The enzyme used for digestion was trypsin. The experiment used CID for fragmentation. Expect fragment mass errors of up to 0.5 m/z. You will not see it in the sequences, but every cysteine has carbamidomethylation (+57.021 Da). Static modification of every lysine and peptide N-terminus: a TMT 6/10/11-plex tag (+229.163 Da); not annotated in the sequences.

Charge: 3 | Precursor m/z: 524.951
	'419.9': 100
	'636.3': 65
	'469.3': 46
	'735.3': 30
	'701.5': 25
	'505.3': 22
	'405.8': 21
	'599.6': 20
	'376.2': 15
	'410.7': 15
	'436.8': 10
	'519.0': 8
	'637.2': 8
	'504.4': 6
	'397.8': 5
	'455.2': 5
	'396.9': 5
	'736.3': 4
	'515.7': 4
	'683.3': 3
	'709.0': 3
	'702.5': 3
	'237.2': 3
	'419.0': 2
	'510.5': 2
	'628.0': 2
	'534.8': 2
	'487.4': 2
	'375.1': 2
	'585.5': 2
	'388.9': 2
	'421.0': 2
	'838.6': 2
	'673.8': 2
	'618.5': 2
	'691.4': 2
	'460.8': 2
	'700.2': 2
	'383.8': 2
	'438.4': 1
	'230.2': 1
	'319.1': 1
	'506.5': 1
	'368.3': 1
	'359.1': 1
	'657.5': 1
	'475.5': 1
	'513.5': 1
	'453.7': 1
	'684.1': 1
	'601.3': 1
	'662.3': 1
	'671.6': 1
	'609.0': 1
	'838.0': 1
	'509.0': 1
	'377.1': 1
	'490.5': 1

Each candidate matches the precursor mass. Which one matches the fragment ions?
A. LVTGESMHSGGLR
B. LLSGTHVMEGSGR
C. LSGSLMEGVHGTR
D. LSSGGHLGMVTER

Choice B, LLSGTHVMEGSGR. Matched b and y fragment ions: 3 for A, 18 for B, 2 for C and 3 for D.

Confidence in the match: 99%
Fragment ions: 376.2 y4 | 377.1 y4 13C | 410.7 b6-H2O++ | 419.9 b6++ | 436.8 y8++ | 469.3 b7++ | 505.3 y5 | 515.7 y10++ | 519.0 precursor-H2O+++ | 534.8 b8++ | 599.6 b9++ | 628.0 b10++ | 636.3 y6 | 637.2 y6 13C | 701.5 b5 | 702.5 b5 13C | 735.3 y7 | 736.3 y7 13C